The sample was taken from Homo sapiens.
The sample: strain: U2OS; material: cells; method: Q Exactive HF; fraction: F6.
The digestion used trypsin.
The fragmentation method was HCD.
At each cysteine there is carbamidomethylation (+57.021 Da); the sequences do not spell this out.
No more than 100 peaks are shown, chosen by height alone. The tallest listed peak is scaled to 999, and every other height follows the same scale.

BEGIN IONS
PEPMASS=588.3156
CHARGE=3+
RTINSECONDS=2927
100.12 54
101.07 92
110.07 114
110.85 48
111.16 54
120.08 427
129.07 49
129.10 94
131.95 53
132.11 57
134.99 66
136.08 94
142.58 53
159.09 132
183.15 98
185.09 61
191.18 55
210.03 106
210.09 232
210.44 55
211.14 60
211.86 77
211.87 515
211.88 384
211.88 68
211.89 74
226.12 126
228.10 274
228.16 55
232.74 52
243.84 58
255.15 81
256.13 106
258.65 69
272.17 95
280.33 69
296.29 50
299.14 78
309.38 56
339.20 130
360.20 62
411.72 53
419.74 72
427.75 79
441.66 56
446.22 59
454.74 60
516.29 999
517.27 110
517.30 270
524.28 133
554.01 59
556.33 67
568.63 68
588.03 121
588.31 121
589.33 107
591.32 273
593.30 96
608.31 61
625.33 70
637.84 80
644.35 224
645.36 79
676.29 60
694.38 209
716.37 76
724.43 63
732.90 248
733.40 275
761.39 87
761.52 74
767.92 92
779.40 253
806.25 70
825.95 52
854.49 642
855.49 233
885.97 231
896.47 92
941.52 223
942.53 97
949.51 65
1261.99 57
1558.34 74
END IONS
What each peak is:
y2 +PR: 272.17
y4 +PF: 516.29
y4++: 258.65
y5 +Q: 644.35
y7 +PL: 854.49
y7++: 427.75
y8 +S: 941.52
y14++: 732.90
b2 +[+43.0058]-SP: 228.10
b3 +A: 299.14
y2-NH3: 255.15
b2-H2O: 210.09
precursor+++: 588.31
int(APG): 226.12
int(PLQ): 339.20
int(PGALGQ): 524.28
imm. Q: 101.07
imm. F: 120.08
y4 isotope: 517.30
y5 isotope: 645.36
y14++ isotope: 733.40
y7 isotope: 855.49
y8 isotope: 942.53
ID: [+43.0058]-SPAPGALGQSPLQPFPR
Estimated probability: 0.90
Formula: C79H123N23O23
Theoretical neutral mass: 1761.9162 Da
Precursor mass error: +5.0 ppm
Intensity explained: 47%
From protein: ETS translocation variant 4 (ETV4, P43268)
Protein positions: 140-156
Organism: Homo sapiens